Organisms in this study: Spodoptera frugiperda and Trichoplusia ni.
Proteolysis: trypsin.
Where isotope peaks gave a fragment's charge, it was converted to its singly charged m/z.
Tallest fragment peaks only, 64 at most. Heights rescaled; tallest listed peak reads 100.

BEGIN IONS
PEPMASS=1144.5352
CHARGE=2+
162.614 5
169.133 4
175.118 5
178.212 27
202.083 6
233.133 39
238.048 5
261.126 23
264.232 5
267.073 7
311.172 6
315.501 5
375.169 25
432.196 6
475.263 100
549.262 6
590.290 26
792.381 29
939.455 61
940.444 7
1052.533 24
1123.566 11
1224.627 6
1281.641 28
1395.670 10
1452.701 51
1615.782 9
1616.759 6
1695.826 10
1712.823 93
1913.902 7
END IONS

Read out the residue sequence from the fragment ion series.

Since the precursor at m/z 1144.5352 has charge 2+, its neutral mass is 2287.056 Da.

Here is the y series, read from the C-terminus and starting from water plus a proton (19.018):
y1 175.118: +156.100 = R
y ion 475.263: +300.145 = an unassigned stretch
y ion 590.290: +115.027 = possibly D
y ion 792.381: +202.091 = a mass that would fit A + M, or T + T
y ion 939.455: +147.074 = F
y ion 1052.533: +113.078 = L/I
y ion 1123.566: +71.033 = A
y ion 1224.627: +101.061 = T
y ion 1281.641: +57.014 = G
y ion 1395.670: +114.029 = N
y ion 1452.701: +57.031 = G
y ion 1615.782: +163.081 = Y
y ion 1712.823: +97.041 = P
y ion 1913.902: +201.079 = a mass that would fit N + S
MH+ - last y ion: 374.16 = an unassigned stretch

b series from the N-terminal end, starting value H+ (1.007):
b2 261.126: +260.119 = a mass that would fit L/I + M(+15.99), or P + Y
b3 375.169: +114.043 = N

Reading, N- to C-terminus: [260.119 Da]N[201.079 Da]PYGNGTALF[202.091 Da][115.027 Da][300.145 Da]R (unresolved stretches are given as masses). L = Leu or Ile.

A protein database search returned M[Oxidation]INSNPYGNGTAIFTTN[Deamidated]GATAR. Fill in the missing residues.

260.119: M[Oxidation]I, 260.119 by calculation
201.079: SN, 201.075 by calculation
202.091: TT, 202.095 by calculation
115.027: N[Deamidated], 115.027 by calculation
300.145: GATA, 300.143 by calculation
The whole peptide comes to 2287.054 Da, against 2287.056 measured.

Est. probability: 0.99
Marked peaks:
175.118 → y1
475.263 → y5
590.290 → y6
792.381 → y8
939.455 → y9
1052.533 → y10
1123.566 → y11
1224.627 → y12
1281.641 → y13
1395.670 → y14
1452.701 → y15
1615.782 → y16
1712.823 → y17
1913.902 → y19
261.126 → b2
375.169 → b3
311.172 → b3-64
233.133 → a2
202.083 → int(NS)